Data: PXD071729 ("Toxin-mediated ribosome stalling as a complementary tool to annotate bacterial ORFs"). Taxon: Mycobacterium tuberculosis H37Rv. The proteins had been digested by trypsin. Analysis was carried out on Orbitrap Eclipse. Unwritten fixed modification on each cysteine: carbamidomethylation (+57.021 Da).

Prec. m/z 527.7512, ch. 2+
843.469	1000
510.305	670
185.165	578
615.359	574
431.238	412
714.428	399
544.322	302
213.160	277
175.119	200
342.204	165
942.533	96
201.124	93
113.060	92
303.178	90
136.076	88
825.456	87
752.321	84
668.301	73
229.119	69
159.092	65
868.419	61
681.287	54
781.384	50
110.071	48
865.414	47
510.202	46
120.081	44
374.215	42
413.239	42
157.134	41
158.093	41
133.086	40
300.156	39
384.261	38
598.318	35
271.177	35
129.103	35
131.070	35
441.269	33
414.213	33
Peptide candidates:
- WSISYDQR	90%
Modifications: none
Calculated monoisotopic mass: 1053.4880 Da
Error: -0.1 ppm
Share of listed intensity explained: 12%
Protein match: Conserved protein (Rv3038c, I6YAZ1)
Residues: 48-55
Organism: Mycobacterium tuberculosis
Precursor neutral mass: 1053.488 Da
Residues whose order the peaks leave open: S4-D6
Assigned peaks: 175.119 [y1]; 303.178 [y2]; 136.076 [Y immonium]; 752.321 [b6]; 668.301 [y5]; 159.092 [W immonium]; 868.419 [y7]; 781.384 [y6]; 158.093 [y1-NH3]
Likely also present: LVEVALGAGAR/2 at m/z 528.31, with 213.160 [b2]; 342.204 [b3]; 374.215 [y4]; 431.238 [y5]; 441.269 [b4]; 544.322 [y6]; 615.359 [y7]; 714.428 [y8]; 843.469 [y9]; 942.533 [y10]